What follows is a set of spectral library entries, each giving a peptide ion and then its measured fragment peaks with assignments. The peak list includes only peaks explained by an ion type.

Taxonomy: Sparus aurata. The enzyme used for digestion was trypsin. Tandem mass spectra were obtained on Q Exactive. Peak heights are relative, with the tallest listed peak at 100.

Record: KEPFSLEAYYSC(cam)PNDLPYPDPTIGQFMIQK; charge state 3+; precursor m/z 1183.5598
(258.144,12) "b2";
(261.123,27) "internal PY";
(327.129,69) "internal PND";
(440.214,15) "internal PNDL";
(473.202,8) "internal PYPD";
(487.160,11) "internal C(cam)PND";
(519.293,9) "y4";
(574.286,9) "internal PFSLE";
(581.817,22) "y10^2+";
(666.364,17) "y5";
(687.857,25) "y12^2+";
(702.381,7) "b6";
(831.421,12) "b7";
(851.444,50) "y7";
(902.463,13) "b8";
(964.529,7) "y8";
(1065.529,22) "b9";
(1162.625,100) "y10";
(1228.589,26) "b10";
(1315.616,15) "b11";
(1374.705,84) "y12";
(1457.641,13) "b12-18";
(1475.650,25) "b12";
(1537.773,13) "y13";
(1634.821,76) "y14";
(1914.859,11) "b16"
Conf.: 0.99

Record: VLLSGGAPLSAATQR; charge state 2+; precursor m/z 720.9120
(175.118,25) "y1";
(185.164,30) "a2";
(201.123,31) "internal LS";
(213.160,50) "b2";
(633.329,31) "y6";
(843.465,100) "y8";
(971.526,32) "y10";
(1028.543,30) "y11";
(1115.572,64) "y12"
Conf.: 0.99

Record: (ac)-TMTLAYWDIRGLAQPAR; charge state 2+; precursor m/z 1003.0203
(159.091,3) "imm(W)";
(169.097,4) "internal PA";
(175.119,18) "y1";
(187.144,4) "internal TL-28";
(215.139,3) "internal TL";
(257.095,8) "b2-18";
(275.105,3) "b2";
(326.182,12) "y3-17";
(343.208,7) "y3";
(348.159,3) "a3";
(358.142,18) "b3-18";
(376.153,17) "b3";
(471.227,18) "b4-18";
(489.237,18) "b4";
(491.301,100) "y9^2+";
(542.304,4) "y5";
(560.273,20) "b5";
(712.411,13) "y7";
(723.336,5) "b6";
(758.905,3) "y13^2+";
(815.446,3) "y14^2+";
(851.479,5) "y8-17";
(964.568,8) "y9-17";
(994.016,6) "prec-18^2+";
(994.517,9) "prec-18^2+ 13C";
(1079.594,8) "y10-17";
(1265.672,7) "y11-17";
(1428.739,12) "y12-17";
(1499.779,11) "y13-17";
(1662.830,8) "b14";
(1830.919,6) "b16"
Conf.: 0.99

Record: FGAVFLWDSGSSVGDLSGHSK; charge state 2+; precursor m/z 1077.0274
(159.091,34) "imm(W)";
(205.096,47) "b2";
(228.133,22) "internal GAV";
(234.144,28) "y2";
(276.133,80) "b3";
(347.207,33) "a4";
(375.200,26) "b4";
(628.340,30) "y6";
(800.387,32) "y8";
(1130.539,47) "y12";
(1217.572,49) "y13";
(1332.594,98) "y14";
(1500.662,22) "y15-18";
(1518.674,100) "y15";
(1631.757,46) "y16";
(1778.822,35) "y17"
Conf.: 0.90